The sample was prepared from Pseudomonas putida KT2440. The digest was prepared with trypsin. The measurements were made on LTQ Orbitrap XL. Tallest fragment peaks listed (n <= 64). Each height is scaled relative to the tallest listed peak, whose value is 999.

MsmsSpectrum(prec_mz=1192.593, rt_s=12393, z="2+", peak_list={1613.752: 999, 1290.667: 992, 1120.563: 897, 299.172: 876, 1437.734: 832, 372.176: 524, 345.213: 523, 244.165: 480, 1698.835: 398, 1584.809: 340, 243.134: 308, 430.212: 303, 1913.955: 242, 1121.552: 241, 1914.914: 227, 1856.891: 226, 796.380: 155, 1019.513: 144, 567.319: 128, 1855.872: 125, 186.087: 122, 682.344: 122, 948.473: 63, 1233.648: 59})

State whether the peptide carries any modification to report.
No modifications to list.

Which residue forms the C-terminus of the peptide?
Lysine [K].

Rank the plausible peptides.
#1 IEEVGSANFFGITANNEFVTPK: 99%

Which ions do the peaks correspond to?
186.087,internal AN
243.134,b2+
244.165,y2+
345.213,y3+
372.176,b3+
948.473,y8+
1019.513,y9+
1120.563,y10+
1233.648,y11+
1290.667,y12+
1437.734,y13+
1584.809,y14+
1698.835,y15+

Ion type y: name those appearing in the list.
y2, y3, y8, y9, y10, y11, y12, y13, y14 and y15.

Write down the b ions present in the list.
b2 and b3.

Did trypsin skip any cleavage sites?
None present.

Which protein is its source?
Branched-chain-amino-acid aminotransferase (ilvE, Q88H54), residues 217 to 238.